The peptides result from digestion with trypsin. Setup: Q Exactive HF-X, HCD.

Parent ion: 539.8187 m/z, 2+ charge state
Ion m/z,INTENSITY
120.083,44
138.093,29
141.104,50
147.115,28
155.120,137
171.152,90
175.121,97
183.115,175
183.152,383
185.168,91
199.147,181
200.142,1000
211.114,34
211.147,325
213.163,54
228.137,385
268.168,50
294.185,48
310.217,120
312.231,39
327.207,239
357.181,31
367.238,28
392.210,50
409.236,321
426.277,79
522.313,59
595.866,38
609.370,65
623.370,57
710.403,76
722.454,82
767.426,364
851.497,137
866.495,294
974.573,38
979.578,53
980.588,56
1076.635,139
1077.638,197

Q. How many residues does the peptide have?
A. It contains 9 residues.

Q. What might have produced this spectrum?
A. NLEITTLFK
Chance of being right: 99%

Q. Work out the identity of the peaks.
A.
ion	m/z
F immonium	120.083
y1	147.115
a2	200.142
b2	228.137
y2	294.185
b3	357.181
y5	609.370
y6	722.454
y7	851.497
Likely also present: NLVVLPIVGSTIPHR (3+), giving y1 175.121, b3 327.207, y3 409.236, b4 426.277, y5 623.370, y6 710.403, y7 767.426, y8 866.495, y9 979.578, y10 1076.635